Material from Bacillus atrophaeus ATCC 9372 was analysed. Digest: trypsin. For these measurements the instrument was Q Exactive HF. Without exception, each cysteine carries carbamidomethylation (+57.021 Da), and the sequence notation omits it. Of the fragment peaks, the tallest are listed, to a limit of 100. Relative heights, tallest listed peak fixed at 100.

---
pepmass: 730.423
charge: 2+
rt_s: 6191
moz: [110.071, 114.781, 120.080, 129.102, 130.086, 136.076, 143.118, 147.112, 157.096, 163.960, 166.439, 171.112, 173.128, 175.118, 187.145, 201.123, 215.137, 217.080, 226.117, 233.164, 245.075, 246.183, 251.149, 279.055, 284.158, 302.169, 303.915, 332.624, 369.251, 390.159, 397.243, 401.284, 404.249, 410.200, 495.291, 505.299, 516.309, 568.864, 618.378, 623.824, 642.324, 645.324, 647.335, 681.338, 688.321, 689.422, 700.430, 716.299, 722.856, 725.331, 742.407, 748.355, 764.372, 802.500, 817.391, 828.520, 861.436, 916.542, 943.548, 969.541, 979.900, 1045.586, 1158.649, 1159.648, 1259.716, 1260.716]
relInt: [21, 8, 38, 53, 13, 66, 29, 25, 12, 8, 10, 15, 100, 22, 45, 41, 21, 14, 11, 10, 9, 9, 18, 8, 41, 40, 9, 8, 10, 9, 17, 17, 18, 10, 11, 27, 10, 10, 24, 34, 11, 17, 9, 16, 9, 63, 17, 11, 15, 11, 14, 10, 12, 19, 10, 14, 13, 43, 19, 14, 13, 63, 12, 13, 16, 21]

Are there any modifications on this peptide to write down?
Negative.

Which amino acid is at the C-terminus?
K, that is, lysine.

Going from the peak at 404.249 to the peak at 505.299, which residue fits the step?
Gap: 101.050 | Match: threonine (T) | Residue mass: 101.048

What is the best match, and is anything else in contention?
SITIENIALTSAVK
ID confidence: high

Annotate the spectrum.
129.102: y1-H2O
130.086: y1-NH3
143.118: internal AV-CO
147.112: y1
171.112: internal AV
173.128: a2
187.145: internal IT-CO
201.123: b2
215.137: internal IT
246.183: y2
284.158: b3-H2O
302.169: b3
397.243: b4-H2O
404.249: y4
505.299: y5
618.378: y6
689.422: y7
802.500: y8
916.542: y9
1045.586: y10
1259.716: y12
1260.716: y12 M+1